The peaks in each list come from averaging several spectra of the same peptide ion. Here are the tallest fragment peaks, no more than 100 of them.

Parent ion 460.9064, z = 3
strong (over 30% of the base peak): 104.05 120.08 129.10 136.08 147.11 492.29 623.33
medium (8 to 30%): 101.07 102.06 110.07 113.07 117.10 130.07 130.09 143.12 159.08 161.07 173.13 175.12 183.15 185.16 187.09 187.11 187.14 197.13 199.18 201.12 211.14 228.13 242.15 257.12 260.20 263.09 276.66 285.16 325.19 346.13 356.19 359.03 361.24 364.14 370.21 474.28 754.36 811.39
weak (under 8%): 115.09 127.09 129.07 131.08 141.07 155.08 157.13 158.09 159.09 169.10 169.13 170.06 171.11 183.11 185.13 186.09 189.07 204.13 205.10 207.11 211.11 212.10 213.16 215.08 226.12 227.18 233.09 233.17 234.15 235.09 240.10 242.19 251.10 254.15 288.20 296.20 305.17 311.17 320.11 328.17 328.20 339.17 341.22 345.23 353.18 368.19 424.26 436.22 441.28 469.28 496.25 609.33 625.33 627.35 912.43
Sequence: VQGALTGMMMTLK
Match probability: 99%
Competing matches: n/a
Mods: none
Monoisotopic mass: 1379.6975 Da
Bonds covered: 11 of 12
Organism: Escherichia coli
Peak labels:
104.05: imm M
623.33: y5
147.11: y1
129.10: y1-H2O
492.29: y4
356.19: b4
361.24: y3
130.09: y1-NH3
260.20: y2
811.39: y7
228.13: b2
285.16: b3
257.12: int. QGA
101.07: imm Q
364.14: int. MMT
754.36: y6
346.13: int. MMT-H2O
242.15: int. GAL
370.21: int. QGAL
474.28: y4-H2O
609.33: b7-H2O
469.28: b5
627.35: b7
211.11: b2-NH3
441.28: a5
328.20: a4
320.11: int. GMM
912.43: y8
242.19: y2-H2O
339.17: b4-NH3

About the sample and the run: The material is from Escherichia coli. Fragmented by HCD.